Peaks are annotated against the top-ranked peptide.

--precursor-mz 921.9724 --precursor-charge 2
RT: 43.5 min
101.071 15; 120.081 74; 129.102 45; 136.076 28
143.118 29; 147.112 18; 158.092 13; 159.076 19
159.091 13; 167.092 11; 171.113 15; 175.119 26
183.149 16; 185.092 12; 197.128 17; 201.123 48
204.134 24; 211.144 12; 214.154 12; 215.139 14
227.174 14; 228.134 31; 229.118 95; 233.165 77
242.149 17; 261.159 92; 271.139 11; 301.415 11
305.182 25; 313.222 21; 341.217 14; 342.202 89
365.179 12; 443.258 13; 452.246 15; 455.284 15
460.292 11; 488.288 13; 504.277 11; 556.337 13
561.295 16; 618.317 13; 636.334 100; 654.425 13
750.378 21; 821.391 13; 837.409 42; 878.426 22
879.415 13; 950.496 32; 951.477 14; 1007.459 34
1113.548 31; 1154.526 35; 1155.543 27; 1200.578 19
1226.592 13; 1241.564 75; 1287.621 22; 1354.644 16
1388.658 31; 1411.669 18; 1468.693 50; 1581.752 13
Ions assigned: 147.112 -> y1, 204.134 -> y2, 305.182 -> y3, 452.246 -> y4, 636.334 -> y6, 750.378 -> y7, 837.409 -> y8, 950.496 -> y9, 1113.548 -> y10, 1200.578 -> y11, 1287.621 -> y12, 1388.658 -> y13, 229.118 -> b2, 342.202 -> b3, 455.284 -> b4, 556.337 -> b5, 129.102 -> y1-H2O, 618.317 -> y6-H2O, 201.123 -> a2, 159.076 -> internal TG, 185.092 -> internal PS, 197.128 -> internal LT-H2O, 215.139 -> internal LT, 227.174 -> internal LL, 120.081 -> imm(F), 136.076 -> imm(Y)
Putative peptide: DLLLTSSYLSNPSFTGK
P(correct): 0.99
PTMs: none
Formula: C83H131N19O28
Mass error: -5.9 ppm
Intensity explained: 50%
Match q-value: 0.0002
Measured neutral mass: 1841.930 Da
Residues whose order the peaks leave open: D1-L2, P12-S13

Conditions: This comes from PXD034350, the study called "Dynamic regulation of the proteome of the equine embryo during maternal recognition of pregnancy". Origin (species): Equus caballus. The sample: material: embryo (conceptus). The digest was prepared with trypsin. The peptide ions were fragmented by HCD; the mass spectrometer was Q Exactive HF.